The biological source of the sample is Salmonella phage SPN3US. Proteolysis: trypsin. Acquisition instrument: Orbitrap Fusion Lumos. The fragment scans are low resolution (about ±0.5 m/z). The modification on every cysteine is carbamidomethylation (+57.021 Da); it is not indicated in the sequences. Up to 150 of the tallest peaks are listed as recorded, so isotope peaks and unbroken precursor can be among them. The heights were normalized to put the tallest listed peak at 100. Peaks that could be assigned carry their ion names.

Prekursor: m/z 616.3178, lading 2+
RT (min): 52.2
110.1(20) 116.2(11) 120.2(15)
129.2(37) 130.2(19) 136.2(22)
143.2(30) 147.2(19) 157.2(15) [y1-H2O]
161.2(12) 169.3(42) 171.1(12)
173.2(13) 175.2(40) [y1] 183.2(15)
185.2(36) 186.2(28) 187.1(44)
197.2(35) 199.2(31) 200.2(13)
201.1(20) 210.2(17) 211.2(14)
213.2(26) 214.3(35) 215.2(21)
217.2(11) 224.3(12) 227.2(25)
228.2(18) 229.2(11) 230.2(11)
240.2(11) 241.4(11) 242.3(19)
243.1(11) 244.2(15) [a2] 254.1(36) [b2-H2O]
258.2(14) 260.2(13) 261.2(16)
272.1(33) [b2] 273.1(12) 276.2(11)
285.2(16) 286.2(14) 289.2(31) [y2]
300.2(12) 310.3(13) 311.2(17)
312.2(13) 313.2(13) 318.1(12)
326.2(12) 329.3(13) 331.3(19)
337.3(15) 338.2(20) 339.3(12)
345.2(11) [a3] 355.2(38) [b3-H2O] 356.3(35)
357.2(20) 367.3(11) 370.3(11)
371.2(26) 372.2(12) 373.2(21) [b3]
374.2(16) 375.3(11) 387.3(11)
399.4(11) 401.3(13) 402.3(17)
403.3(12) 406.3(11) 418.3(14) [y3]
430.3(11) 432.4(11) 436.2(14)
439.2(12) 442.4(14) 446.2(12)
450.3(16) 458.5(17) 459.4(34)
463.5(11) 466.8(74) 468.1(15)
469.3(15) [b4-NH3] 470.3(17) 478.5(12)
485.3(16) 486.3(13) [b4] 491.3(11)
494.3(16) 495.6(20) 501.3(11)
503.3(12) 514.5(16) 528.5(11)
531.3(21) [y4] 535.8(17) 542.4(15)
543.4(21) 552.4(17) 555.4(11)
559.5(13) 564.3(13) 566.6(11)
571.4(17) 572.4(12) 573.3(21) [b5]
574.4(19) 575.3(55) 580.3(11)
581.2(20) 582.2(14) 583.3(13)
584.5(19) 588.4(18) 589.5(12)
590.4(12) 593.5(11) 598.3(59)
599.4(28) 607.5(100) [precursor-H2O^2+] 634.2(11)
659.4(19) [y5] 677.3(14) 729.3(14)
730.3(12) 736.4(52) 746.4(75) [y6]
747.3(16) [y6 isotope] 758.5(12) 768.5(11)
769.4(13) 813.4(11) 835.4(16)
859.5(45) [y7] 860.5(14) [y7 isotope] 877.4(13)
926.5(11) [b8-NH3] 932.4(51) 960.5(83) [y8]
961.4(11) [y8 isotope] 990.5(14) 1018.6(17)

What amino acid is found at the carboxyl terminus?
Arginine, i.e. R.

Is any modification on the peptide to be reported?
Yes. On the peptide: acetylation on the N-terminus.

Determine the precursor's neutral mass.
In daltons, 1230.621, from (m/z − 1.00728) × 2.

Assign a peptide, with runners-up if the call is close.
(+42.01)-TQTLSQLENR [near certain, 99%]

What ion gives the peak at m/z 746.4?
The peak at m/z 746.4 is assigned to y6, which represents the last 6 residues (SQLENR), charge 1+.

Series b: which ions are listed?
b2, b3, b4 and b5.